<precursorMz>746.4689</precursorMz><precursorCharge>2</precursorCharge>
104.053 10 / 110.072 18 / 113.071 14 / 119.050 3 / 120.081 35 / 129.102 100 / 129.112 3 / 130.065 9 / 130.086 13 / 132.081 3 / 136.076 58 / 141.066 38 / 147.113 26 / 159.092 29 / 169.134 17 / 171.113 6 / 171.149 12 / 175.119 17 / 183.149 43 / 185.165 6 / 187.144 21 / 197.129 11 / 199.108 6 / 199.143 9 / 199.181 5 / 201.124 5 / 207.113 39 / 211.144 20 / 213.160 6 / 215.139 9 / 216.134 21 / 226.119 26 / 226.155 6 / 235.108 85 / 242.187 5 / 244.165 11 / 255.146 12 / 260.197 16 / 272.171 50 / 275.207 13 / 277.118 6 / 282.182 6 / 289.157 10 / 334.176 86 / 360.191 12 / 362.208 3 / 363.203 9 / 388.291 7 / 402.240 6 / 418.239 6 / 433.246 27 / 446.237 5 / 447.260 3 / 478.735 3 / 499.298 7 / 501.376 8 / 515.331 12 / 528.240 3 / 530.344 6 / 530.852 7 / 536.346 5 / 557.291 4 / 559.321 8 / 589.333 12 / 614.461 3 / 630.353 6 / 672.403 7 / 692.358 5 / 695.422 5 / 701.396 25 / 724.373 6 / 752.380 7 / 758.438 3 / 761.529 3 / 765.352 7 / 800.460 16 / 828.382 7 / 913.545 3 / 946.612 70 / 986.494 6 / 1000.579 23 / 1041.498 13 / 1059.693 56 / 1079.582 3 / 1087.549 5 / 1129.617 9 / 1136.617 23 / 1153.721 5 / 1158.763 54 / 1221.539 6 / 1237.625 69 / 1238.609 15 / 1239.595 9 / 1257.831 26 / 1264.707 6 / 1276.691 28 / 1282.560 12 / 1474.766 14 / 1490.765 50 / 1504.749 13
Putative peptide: AYVVLGQFLLLKK [99%]
Modified residues: none
Formula: C74H122N16O16
Monoisotopic mass: 1490.9225 Da
Bond coverage: 10 of 12
Measured neutral mass: 1490.923 Da
Assignments:
y1: 147.113
y2: 275.207
y3: 388.291
y4: 501.376
y5: 614.461
y6: 761.529
y8: 946.612
y9: 1059.693
y10: 1158.763
y11: 1257.831
b2: 235.108
b3: 334.176
b4: 433.246
y1-H2O: 129.102
y1-NH3: 130.086
a2: 207.113
int YVV: 362.208
int LGQF: 446.237
imm. F: 120.081
imm. Y: 136.076

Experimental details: The biological material was derived from Nematostella vectensis. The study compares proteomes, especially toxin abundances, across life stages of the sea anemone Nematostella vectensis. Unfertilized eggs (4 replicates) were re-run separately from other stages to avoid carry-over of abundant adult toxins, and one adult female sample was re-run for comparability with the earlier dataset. Digestion was done with trypsin. Note that the instrument was Q Exactive. Charge deconvolution was applied to those fragments whose charge was readable.